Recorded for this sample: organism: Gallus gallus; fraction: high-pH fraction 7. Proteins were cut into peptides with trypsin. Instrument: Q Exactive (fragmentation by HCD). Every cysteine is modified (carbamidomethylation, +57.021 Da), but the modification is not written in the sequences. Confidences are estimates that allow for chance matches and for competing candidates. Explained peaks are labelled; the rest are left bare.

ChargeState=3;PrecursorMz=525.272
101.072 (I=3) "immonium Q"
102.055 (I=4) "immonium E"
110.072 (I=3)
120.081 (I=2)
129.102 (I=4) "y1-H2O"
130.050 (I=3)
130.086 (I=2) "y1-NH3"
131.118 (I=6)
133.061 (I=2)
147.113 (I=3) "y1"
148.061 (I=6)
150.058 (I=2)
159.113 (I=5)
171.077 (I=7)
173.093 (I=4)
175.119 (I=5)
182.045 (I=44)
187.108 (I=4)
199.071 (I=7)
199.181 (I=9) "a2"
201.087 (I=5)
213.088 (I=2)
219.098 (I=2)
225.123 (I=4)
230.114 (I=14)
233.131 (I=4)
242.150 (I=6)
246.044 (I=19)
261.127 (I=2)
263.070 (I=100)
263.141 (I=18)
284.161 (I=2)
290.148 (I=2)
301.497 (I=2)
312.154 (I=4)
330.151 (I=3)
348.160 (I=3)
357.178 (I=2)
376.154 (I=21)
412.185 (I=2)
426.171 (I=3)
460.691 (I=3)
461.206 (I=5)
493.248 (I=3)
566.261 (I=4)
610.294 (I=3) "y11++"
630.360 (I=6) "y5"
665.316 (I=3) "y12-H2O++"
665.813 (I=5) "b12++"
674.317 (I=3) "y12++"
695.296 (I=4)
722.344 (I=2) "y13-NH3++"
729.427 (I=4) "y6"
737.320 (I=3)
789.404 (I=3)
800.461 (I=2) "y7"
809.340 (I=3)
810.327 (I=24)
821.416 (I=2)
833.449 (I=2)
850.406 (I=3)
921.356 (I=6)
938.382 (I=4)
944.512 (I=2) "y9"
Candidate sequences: {"LIQDCGSAVTERPK": "90%"}
Modifications: only the fixed ones
Chemical formula: C65H112N20O23S
Theoretical neutral mass: 1572.7930 Da
Share of listed intensity explained: 12%
Organism: Gallus gallus
Residues whose order the peaks leave open: D4-C5, G6-S7, T10-R12